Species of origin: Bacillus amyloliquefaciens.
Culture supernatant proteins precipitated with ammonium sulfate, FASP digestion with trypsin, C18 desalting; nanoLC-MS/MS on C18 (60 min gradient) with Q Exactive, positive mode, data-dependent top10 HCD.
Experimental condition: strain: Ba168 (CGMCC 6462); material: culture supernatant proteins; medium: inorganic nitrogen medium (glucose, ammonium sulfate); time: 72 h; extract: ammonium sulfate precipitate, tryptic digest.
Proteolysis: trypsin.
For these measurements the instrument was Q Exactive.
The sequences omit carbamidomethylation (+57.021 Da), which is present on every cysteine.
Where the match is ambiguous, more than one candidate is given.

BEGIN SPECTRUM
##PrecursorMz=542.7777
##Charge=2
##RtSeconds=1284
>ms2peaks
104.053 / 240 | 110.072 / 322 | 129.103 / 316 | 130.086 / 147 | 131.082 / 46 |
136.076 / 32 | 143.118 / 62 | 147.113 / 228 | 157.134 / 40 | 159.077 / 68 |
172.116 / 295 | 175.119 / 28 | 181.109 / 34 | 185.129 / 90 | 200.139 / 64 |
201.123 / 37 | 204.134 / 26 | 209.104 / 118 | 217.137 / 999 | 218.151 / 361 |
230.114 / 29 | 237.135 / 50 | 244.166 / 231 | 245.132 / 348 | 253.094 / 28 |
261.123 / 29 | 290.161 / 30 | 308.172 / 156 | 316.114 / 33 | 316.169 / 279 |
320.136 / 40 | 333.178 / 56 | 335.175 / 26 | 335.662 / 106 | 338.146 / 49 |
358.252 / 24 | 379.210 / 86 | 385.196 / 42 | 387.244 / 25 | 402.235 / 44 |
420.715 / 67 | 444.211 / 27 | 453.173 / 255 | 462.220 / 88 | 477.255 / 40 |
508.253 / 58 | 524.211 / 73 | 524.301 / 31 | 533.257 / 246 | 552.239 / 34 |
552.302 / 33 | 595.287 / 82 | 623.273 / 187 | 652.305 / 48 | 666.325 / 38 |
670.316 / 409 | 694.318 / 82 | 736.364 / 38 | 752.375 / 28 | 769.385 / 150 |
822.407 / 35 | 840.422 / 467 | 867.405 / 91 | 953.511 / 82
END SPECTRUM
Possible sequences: {"MIAVHAEDAK": "high"}
PTMs: none | Share of listed intensity explained: 80% | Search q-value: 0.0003 | Protein: Peptide deformylase (def, A0A9Q3LFY0) | Neutral mass: 1083.541 Da
What each peak is:
  217.14 a2
  840.42 y8
  670.32 y6
  218.15 y2
  245.13 b2
  110.07 imm H
  129.10 y1-H2O
  316.17 b3
  453.17 internal HAED
  533.26 y5
  104.05 imm M
  147.11 y1
  308.17 internal AVH
  769.39 y7
  130.09 y1-NH3
  209.10 internal HA
  335.66 y6++
  867.41 b8
  185.13 internal IA
  462.22 y4
  379.21 internal AVHA
  953.51 y9
  420.72 y8++
  200.14 y2-H2O
  333.18 y3
  237.14 internal VH
  338.15 internal HAE
  652.31 y6-H2O
  385.20 y7++
  320.14 internal HAE-H2O
  157.13 internal IA-CO
  477.26 y9++
  201.12 y2-NH3
  822.41 y8-H2O
  181.11 internal HA-CO
  552.30 b5
  316.11 internal AED
  524.30 a5
  752.38 b7
  444.21 y4-H2O